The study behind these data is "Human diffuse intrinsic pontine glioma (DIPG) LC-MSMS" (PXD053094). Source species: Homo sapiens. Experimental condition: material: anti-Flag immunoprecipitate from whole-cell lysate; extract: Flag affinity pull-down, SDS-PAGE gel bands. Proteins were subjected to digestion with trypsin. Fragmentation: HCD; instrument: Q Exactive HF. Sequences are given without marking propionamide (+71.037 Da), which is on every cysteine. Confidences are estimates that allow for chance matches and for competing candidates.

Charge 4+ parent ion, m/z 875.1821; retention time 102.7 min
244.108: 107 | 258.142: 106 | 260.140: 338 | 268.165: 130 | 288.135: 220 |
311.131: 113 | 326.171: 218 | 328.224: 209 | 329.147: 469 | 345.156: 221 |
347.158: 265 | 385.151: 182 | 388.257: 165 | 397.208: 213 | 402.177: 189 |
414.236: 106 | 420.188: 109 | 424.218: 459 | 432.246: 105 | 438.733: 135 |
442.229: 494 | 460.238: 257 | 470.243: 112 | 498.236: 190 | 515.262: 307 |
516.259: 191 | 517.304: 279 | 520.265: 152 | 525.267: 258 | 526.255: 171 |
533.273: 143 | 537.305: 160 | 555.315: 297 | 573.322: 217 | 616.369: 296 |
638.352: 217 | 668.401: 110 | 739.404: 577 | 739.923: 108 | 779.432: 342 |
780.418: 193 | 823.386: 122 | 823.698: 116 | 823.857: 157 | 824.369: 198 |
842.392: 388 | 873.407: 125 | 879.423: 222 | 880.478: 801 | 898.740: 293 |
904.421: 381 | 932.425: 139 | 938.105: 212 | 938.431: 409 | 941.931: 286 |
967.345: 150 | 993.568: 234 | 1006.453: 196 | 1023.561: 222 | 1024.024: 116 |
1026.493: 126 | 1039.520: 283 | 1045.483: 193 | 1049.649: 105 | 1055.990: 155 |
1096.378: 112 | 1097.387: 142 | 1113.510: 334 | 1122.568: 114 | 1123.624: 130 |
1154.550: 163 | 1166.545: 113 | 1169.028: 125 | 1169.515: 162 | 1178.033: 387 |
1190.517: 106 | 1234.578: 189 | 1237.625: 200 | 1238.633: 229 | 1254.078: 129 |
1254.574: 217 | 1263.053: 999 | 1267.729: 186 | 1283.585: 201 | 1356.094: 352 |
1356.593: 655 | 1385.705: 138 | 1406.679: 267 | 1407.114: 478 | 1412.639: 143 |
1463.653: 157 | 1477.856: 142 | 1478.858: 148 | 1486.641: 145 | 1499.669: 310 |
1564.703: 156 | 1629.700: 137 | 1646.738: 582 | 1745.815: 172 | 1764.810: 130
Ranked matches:
1. SSATLLLTWGLEDVEHVFSEEDYHTLTNYK | firm, 99%
Formula: C158H233N37O53 | Error: +9.1 ppm | Bond coverage: 24 of 29 | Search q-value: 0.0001 | Protein: Chromodomain-helicase-DNA-binding protein 3 (CHD3, Q12873) | Protein positions: 134-163 | Taxon: Homo sapiens | Precursor neutral mass: 3496.699 Da
Matched peaks: [(1263.053, "y21^2"), (1356.593, "y22^2 isotope"), (1646.738, "y13"), (739.404, "y6"), (442.229, "b5-H2O"), (329.147, "b4-H2O"), (424.218, "y3"), (938.431, "y23^3 isotope"), (842.392, "y21^3"), (1178.033, "y19^2"), (904.421, "y22^3"), (1356.094, "y22^2"), (260.140, "int(TW-CO)"), (1113.510, "y18^2"), (1499.669, "y12"), (515.262, "int(YHTL)"), (555.315, "b6-H2O"), (941.931, "y15^2"), (1039.520, "y8"), (347.158, "b4"), (525.267, "y4"), (460.238, "b5"), (345.156, "int(TWG)"), (288.135, "int(TW)"), (638.352, "y5"), (1254.574, "y21-NH3^2"), (573.322, "b6"), (938.105, "y23^3"), (328.224, "int(TLL)"), (1283.585, "y10"), (1006.453, "y16^2"), (402.177, "int(YHT)"), (1234.578, "y20^2"), (1745.815, "y14"), (1154.550, "y9"), (1169.515, "y19-NH3^2"), (823.857, "y13^2"), (1055.990, "y17^2"), (520.265, "y8^2"), (1412.639, "y11"), (1629.700, "y13-NH3"), (438.733, "y7^2"), (1254.078, "y21-H2O^2"), (873.407, "y14^2"), (1169.028, "y19-H2O^2"), (823.386, "y20^3"), (668.401, "b7-H2O"), (244.108, "int(WG)"), (432.246, "a5")]